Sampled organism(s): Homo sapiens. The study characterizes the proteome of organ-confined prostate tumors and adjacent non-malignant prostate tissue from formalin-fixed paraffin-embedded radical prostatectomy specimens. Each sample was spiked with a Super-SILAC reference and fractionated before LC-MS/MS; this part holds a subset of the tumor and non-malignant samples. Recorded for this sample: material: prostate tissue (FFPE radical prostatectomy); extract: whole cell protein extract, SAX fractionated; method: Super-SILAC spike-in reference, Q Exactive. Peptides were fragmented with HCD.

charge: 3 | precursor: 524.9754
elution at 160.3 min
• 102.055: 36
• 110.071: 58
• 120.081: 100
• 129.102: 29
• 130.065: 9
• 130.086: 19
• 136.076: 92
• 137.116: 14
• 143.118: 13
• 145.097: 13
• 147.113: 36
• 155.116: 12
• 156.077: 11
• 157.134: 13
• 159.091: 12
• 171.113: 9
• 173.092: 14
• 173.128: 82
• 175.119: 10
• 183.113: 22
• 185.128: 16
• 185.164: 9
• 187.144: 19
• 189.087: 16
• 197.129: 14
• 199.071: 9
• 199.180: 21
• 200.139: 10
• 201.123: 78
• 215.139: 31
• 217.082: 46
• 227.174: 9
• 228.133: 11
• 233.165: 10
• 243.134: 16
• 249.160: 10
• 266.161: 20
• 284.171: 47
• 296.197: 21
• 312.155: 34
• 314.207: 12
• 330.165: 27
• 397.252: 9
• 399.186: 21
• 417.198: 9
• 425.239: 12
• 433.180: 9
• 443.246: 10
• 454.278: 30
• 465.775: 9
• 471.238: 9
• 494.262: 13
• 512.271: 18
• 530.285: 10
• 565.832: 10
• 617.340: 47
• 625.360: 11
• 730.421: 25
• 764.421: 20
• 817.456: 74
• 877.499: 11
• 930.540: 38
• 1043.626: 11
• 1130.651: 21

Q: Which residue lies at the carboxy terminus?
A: K, lysine.

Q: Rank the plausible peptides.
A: LSELSLLSLYGIHK
Certainty: 99%

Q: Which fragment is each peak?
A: {"102.055": "Imm-E", "110.071": "Imm-H", "129.102": "y1-H2O", "130.086": "y1-NH3", "136.076": "Imm-Y", "143.118": "internal-GI-CO", "147.113": "y1", "171.113": "internal-GI", "173.128": "a2", "183.113": "b2-H2O", "189.087": "internal-SE-CO", "199.071": "internal-SE-H2O", "199.180": "internal-LL-CO", "201.123": "b2", "215.139": "internal-EL-CO", "217.082": "internal-SE", "227.174": "internal-LL", "243.134": "internal-EL", "266.161": "y2-H2O", "284.171": "y2", "296.197": "internal-LSL-H2O", "312.155": "b3-H2O", "314.207": "internal-LSL", "330.165": "b3", "397.252": "y3", "417.198": "internal-SELS", "425.239": "b4-H2O", "443.246": "b4", "454.278": "y4", "465.775": "y8^2", "512.271": "b5-H2O", "530.285": "b5", "565.832": "y10^2", "617.340": "y5", "625.360": "b6-H2O", "730.421": "y6", "817.456": "y7", "930.540": "y8", "1043.626": "y9", "1130.651": "y10"}